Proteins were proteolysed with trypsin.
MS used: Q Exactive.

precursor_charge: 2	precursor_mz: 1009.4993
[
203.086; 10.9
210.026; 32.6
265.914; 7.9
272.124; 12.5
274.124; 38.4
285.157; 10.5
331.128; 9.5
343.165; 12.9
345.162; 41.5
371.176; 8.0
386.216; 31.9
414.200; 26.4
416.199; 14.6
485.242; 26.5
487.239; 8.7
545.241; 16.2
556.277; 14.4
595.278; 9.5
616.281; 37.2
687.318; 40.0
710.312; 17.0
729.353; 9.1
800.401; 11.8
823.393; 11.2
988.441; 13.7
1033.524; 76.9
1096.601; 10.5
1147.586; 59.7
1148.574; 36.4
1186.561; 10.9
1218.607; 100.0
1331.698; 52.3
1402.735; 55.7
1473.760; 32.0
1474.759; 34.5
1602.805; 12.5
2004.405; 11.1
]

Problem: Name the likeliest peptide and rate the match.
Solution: AMAAAEAAIANPLLDETSMK (99%)

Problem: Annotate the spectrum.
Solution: y5 at 595.278 | y6 at 710.312 | y7 at 823.393 | y9 at 1033.524 | y10 at 1147.586 | y11 at 1218.607 | y12 at 1331.698 | y13 at 1402.735 | y14 at 1473.760 | y15 at 1602.805 | b2 at 203.086 | b3 at 274.124 | b4 at 345.162 | b5 at 416.199 | b6 at 545.241 | b7 at 616.281 | b8 at 687.318 | b9 at 800.401 | int(AAE) at 272.124 | int(AAAE) at 343.165 | y14 13C at 1474.759

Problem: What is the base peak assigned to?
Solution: That's y11 at m/z 1218.607, in other words the last 11 residues (ANPLLDETSMK), charge 1+.

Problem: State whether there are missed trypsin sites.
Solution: Zero.